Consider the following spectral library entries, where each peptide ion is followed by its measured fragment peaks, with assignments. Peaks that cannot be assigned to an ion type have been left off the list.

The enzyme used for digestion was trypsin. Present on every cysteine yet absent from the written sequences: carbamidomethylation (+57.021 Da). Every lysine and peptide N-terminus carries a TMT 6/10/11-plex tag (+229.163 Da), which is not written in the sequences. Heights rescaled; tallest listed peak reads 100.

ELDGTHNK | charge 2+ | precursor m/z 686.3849
230.1693  100% cleaved tag; 331.2169  7% a1; 359.2089  15% b1; 376.2735  3% y1; 472.2941  6% b2; 490.3136  13% y2; 507.2800  4% y7 2+; 587.3209  45% b3;
627.3739  16% y3; 644.3468  4% b4; 677.3770  27% parent-H2O 2+; 717.3971  8% a5; 728.4213  4% y4; 745.3893  17% b5; 785.4429  58% y5; 864.4309  3% b6-H2O;
882.4479  13% b6; 900.4688  7% y6; 1013.5559  11% y7
How sure: firm, 99%

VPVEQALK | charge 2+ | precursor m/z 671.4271
169.1324  39% internal PV-CO; 197.1282  13% internal PV; 229.1179  3% internal VE; 230.1691  100% cleaved tag; 301.2422  27% a1; 326.1702  3% internal PVE; 329.2368  46% b1; 376.2747  17% y1;
454.2256  2% internal PVEQ; 489.3558  7% y2; 497.3636  3% a3; 507.3124  8% y7 2+; 507.8129  9% y7 2+ isotope; 525.2637  11% internal PVEQA; 525.3583  3% b3; 560.3956  16% y3;
626.4050  2% a4; 638.3516  2% internal PVEQAL; 654.3987  6% b4; 688.4550  14% y4; 782.4568  9% b5; 799.4823  3% y5-H2O; 817.4919  25% y5; 853.4995  8% b6;
916.5664  5% y6; 966.5825  6% b7; 995.6034  3% y7-H2O; 1013.6201  75% y7
How sure: firm, 99%

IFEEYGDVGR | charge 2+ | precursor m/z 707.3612
112.0864  5% immonium R-NH3; 120.0797  6% immonium F; 136.0742  71% immonium Y; 157.0960  7% internal VG; 158.0914  67% y1-NH3; 175.1169  86% y1; 215.1128  52% y2-NH3; 230.1692  100% cleaved tag;
232.1385  9% y2; 315.2582  19% a1; 331.2079  43% y3; 343.2506  23% b1; 490.3206  8% b2; 619.3630  21% b3; 649.2883  4% y6-NH3; 666.3225  18% y6;
698.3562  4% parent-H2O 2+; 698.8586  10% parent-NH3 2+; 720.4083  5% a4; 748.4044  28% b4; 795.3585  20% y7; 924.4058  11% y8; 968.4975  8% b6; 1071.4696  28% y9;
1083.5155  52% b7; 1182.5970  3% b8
How sure: firm, 99%